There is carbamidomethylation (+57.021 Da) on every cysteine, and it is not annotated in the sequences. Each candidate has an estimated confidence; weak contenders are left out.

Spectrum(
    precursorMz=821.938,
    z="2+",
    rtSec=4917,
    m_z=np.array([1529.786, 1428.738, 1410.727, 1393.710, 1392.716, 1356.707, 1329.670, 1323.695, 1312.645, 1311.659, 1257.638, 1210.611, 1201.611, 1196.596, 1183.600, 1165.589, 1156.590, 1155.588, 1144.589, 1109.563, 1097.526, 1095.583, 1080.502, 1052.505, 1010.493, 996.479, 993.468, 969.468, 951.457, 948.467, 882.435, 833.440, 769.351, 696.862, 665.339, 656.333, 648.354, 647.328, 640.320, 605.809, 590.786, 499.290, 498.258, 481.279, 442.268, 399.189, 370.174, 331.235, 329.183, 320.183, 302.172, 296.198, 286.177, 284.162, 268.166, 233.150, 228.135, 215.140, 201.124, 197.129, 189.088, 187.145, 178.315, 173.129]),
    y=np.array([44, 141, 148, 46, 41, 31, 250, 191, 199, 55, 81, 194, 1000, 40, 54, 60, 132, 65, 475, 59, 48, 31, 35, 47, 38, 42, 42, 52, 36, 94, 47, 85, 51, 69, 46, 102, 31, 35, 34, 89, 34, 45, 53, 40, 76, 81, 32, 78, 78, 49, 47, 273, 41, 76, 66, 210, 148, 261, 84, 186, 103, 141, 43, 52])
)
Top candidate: ITVQGPVDREDLSTL - high
Modifications: none
Elemental formula: C70H119N19O26
Bonds covered: 11 of 14
Protein: Protocadherin-1 (PCDH1, Q08174)
Observed mass: 1641.861 Da
Stretches of unproven order: P6-V7, R9-E10, T14-L15
Marked peaks:
* 173.129 = int. TV-CO
* 187.145 = a2
* 189.088 = int. ST
* 197.129 = b2-H2O
* 201.124 = int. TV
* 215.140 = b2
* 228.135 = int. VQ
* 233.150 = y2
* 296.198 = b3-H2O
* 302.172 = y3-H2O
* 320.183 = y3
* 329.183 = int. TVQ
* 442.268 = b4
* 481.279 = b5-H2O
* 499.290 = b5
* 605.809 = b11++
* 656.333 = y12-H2O++
* 665.339 = y12++
* 696.862 = b13-H2O++
* 833.440 = y7
* 948.467 = y8
* 1095.583 = b10
* 1144.589 = y10
* 1183.600 = y11-H2O
* 1201.611 = y11
* 1210.611 = b11
* 1311.659 = y12-H2O
* 1312.645 = y12-NH3
* 1323.695 = b12
* 1329.670 = y12
* 1392.716 = b13-H2O
* 1393.710 = b13-NH3
* 1410.727 = b13
* 1428.738 = y13
* 1529.786 = y14

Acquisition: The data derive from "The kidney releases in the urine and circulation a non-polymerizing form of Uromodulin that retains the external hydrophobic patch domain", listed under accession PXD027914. The origin of the sample is Homo sapiens. Digestion: chymotrypsin. Fragmentation method: HCD.